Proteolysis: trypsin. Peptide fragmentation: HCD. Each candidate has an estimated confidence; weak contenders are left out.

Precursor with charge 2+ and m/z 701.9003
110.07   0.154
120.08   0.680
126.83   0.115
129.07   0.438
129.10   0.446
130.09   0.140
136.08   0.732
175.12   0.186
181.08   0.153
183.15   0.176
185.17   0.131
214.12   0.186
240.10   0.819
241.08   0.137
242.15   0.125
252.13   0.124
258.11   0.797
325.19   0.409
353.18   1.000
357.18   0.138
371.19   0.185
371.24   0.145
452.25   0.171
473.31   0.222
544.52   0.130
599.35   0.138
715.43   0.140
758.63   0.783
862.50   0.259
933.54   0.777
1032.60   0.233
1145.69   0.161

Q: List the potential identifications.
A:
1. EQLVAFLENVLK (99%)

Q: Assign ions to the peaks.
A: 120.08: immonium F | 129.10: y(1)-H2O | 130.09: y(1)-NH3 | 214.12: internal-NV | 240.10: b(2)-H2O | 241.08: b(2)-NH3 | 242.15: internal-QL | 258.11: b(2) | 353.18: b(3)-H2O | 357.18: internal-LEN | 371.19: b(3) | 452.25: b(4)-H2O | 473.31: y(4) | 715.43: y(6) | 862.50: y(7) | 933.54: y(8) | 1032.60: y(9) | 1145.69: y(10)

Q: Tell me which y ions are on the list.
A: y4, y6, y7, y8, y9 and y10.

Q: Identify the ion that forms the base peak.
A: The peak at m/z 353.18 comes from b(3)-H2O, that is, the first 3 residues (EQL), charge 1+ after loss of water.

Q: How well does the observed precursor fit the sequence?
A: The theoretical value, m/z 701.9007, yields a relative error of -0.5 ppm.

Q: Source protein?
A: DNA polymerase subunit gamma-2 (POLG2, Q9UHN1, Homo sapiens), residues 165 to 176.